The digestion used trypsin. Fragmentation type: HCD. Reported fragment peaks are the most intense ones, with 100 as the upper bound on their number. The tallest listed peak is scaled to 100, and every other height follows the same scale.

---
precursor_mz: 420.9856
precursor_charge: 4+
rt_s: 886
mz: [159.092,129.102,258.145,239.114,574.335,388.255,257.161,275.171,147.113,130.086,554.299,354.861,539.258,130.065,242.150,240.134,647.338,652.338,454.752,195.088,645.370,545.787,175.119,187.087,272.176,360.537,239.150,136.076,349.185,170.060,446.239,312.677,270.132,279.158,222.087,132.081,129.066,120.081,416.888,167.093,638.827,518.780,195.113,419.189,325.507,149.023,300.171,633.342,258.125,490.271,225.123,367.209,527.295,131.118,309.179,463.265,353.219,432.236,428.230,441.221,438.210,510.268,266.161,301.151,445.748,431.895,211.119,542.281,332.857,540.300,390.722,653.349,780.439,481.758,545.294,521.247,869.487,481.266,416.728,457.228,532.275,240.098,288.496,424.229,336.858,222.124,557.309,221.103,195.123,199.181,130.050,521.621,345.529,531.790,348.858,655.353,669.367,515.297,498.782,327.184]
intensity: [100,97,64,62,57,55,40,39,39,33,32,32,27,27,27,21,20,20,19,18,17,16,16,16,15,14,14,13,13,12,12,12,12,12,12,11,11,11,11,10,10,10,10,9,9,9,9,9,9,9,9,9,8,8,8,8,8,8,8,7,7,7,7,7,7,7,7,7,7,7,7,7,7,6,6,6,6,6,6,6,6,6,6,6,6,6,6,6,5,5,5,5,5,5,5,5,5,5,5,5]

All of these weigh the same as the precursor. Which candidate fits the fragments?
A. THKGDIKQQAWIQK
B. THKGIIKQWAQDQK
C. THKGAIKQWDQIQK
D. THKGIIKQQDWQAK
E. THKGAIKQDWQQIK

Answer: A

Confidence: 0.99
Peak labels:
147.113 y1
275.171 y2
388.255 y3
574.335 y4
645.370 y5
515.297 y8^2+
527.295 y13^3+
239.114 b2
367.209 b3
424.229 b4
539.258 b5
270.132 b5^2+
652.338 b6
780.439 b7
390.722 b7^2+
454.752 b8^2+
518.780 b9^2+
554.299 b10^2+
647.338 b11^2+
431.895 b11^3+
129.102 y1-18
130.086 y1-17
257.161 y2-18
258.145 y2-17
557.309 y4-17
279.158 y4-17^2+
221.103 b2-18
521.247 b5-18
445.748 b8-18^2+
446.239 b8-17^2+
510.268 b9-17^2+
545.294 b10-18^2+
545.787 b10-17^2+
638.827 b11-17^2+
211.119 a2
416.728 p-17^4+
242.150 int(IQ)
258.125 int(AW)
266.161 int(HK)
272.176 int(WI-28)
300.171 int(WI)
301.151 int(KGD)
428.230 int(WIQ)
438.210 int(HKGD)
159.092 W immonium